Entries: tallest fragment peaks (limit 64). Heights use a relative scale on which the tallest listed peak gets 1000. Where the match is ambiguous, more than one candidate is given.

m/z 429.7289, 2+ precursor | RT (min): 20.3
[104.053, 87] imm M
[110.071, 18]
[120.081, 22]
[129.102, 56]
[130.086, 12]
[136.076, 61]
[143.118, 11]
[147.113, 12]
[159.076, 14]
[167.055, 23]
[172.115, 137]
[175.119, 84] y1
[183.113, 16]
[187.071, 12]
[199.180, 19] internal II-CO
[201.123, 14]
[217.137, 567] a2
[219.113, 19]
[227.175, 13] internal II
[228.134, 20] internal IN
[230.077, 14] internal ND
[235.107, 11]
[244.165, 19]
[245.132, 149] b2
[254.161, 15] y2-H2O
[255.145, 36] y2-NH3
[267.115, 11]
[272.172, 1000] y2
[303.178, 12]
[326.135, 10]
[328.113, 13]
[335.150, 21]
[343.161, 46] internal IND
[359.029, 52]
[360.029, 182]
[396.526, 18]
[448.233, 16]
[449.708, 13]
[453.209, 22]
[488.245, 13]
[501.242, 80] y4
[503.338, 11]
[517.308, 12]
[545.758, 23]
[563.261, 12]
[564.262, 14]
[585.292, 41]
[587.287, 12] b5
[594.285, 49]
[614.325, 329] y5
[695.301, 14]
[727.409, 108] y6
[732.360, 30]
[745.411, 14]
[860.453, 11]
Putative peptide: MIINDPR (prob. 98%)
Formula: C36H63N11O11S
Monoisotopic mass: 857.4429 Da
Error: +0.4 ppm
Bonds covered: 5 of 6
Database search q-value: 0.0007
Protein: Pre-mRNA-processing factor 40 homolog A (PRPF40A, O75400)
Location: 421-427
Species: Homo sapiens
Neutral mass: 857.443 Da

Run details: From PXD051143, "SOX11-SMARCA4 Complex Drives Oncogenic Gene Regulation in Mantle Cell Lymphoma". This one is from Homo sapiens. Conditions of this sample: strain: JVM2; material: nuclear protein extract; genotype: BioID2 only (control); treatment: doxycycline 0.1 ug/mL and biotin 50 uM; time: 24 h; extract: streptavidin pull-down of biotinylated proteins. The peptides come from proteins digested with trypsin. The fragmentation method was HCD, and the measurements were made on Orbitrap Fusion Lumos.